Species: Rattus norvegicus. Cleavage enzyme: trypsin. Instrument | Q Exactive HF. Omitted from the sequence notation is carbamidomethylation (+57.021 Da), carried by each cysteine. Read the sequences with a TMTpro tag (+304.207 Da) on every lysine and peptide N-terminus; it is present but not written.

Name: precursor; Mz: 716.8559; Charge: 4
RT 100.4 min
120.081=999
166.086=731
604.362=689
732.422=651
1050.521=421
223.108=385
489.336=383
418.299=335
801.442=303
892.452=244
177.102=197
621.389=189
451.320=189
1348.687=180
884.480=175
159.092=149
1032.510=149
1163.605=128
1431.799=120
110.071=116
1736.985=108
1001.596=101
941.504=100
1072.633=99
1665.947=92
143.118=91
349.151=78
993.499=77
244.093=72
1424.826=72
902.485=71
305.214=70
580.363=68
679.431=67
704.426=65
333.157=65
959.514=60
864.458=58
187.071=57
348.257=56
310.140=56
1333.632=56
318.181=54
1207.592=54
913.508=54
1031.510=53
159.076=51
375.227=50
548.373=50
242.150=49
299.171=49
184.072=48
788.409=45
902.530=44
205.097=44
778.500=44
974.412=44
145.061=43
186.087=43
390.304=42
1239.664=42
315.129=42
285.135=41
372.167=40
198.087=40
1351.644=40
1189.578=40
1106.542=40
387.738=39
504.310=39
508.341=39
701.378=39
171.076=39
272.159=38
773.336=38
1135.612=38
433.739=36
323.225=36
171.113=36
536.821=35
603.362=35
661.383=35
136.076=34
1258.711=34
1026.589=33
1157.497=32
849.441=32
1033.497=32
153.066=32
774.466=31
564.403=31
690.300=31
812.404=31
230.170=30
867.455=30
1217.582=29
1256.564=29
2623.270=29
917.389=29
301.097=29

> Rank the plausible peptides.
LADQCTGLQGFLVFHSFGGGTGSGF, probability 0.99

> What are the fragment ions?
166.086 y1, 223.108 y2, 310.140 y3, 1157.497 y12, 1256.564 y13, 418.299 b1, 489.336 b2, 604.362 b3, 732.422 b4, 892.452 b5, 993.499 b6, 1050.521 b7, 1163.605 b8, 1348.687 b10, 205.097 y2-H2O, 349.151 y4-H2O, 1351.644 y14-H2O, 1032.510 b7-H2O, 1033.497 b7-NH3, 390.304 a1, 704.426 a4, 864.458 a5, 1135.612 a8, 143.118 internal GL-CO, 145.061 internal GS, 159.076 internal TG, 171.113 internal GL, 186.087 internal QG, 187.071 internal AD, 242.150 internal LQ, 244.093 internal DQ, 272.159 internal TGL, 285.135 internal FH, 299.171 internal GLQ, 315.129 internal ADQ, 318.181 internal GFL, 333.157 internal QGF, 372.167 internal FHS, 110.071 H immonium, 120.081 F immonium, 305.214 tag ion

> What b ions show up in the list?
b1, b2, b3, b4, b5, b6, b7, b8 and b10.

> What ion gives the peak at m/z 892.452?
What appears at m/z 892.452 is b5, namely the first 5 residues (LADQC), charge 1+.

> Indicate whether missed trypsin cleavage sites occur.
None.